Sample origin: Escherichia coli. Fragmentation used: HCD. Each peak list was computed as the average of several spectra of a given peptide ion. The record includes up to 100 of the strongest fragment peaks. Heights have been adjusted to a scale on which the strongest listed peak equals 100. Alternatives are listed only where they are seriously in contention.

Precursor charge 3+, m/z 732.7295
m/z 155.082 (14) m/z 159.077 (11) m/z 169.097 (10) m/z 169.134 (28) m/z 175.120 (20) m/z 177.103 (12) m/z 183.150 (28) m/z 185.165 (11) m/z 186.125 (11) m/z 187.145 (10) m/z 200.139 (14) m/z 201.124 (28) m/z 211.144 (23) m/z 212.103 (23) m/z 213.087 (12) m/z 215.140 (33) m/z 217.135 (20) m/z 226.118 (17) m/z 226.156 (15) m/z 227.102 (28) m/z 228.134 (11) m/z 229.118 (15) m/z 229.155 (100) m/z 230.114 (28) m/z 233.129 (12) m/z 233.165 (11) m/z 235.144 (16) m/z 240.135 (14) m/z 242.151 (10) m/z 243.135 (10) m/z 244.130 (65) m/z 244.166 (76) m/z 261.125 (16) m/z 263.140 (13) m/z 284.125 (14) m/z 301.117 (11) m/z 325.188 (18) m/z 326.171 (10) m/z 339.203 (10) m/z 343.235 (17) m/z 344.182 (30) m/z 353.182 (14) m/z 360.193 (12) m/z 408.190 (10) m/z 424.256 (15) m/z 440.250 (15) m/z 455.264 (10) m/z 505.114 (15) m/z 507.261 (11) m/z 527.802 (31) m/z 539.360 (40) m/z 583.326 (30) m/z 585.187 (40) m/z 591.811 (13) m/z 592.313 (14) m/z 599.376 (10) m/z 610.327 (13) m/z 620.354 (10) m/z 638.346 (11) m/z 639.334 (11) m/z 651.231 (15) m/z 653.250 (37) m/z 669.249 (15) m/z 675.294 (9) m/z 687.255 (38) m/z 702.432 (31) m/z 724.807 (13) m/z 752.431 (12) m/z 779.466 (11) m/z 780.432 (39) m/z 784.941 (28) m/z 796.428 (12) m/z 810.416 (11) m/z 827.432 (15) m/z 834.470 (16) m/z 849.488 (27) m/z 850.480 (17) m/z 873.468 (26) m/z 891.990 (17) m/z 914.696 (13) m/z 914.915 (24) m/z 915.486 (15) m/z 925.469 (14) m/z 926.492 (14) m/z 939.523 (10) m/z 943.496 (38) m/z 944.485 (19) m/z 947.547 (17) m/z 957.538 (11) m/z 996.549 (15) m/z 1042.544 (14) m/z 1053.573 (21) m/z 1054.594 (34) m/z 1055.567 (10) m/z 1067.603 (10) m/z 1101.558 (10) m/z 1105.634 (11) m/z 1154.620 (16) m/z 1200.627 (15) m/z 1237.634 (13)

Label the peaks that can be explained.
y2 = 244.166, y5 = 539.360, b7 = 780.432, b8 = 943.496, y6 = 702.432, y14-H2O++ = 784.941, y7 = 849.488, y9 = 1053.573, b8 isotope = 944.485, a3 = 325.188, y7 isotope = 850.480, y3 = 343.235, y10 = 1154.620, a8 = 915.486, b11 = 1200.627, y8 = 996.549, y2-H2O = 226.156, b3 = 353.182, b9 = 1042.544, b5-H2O = 592.313, b8-H2O = 925.469, b8-NH3 = 926.492, b11-H2O++ = 591.811, b5 = 610.327, internal YPV = 360.193, a7 = 752.431, internal FYPV = 507.261, internal FYP = 408.190

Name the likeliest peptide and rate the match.
E[-18.0106]LQKEGIYVTGFFYPVVPK
Confidence: 99%
Competing matches: none close

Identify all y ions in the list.
y2, y3, y5, y6, y7, y8, y9 and y10.

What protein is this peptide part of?
2-amino-3-ketobutyrate coenzyme A ligase (kbl, P0AB77), residues 344 to 362.

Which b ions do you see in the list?
b3, b5, b7, b8, b9 and b11.

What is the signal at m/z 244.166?
At m/z 244.166: y2, corresponding to the last 2 residues (PK), charge 1+.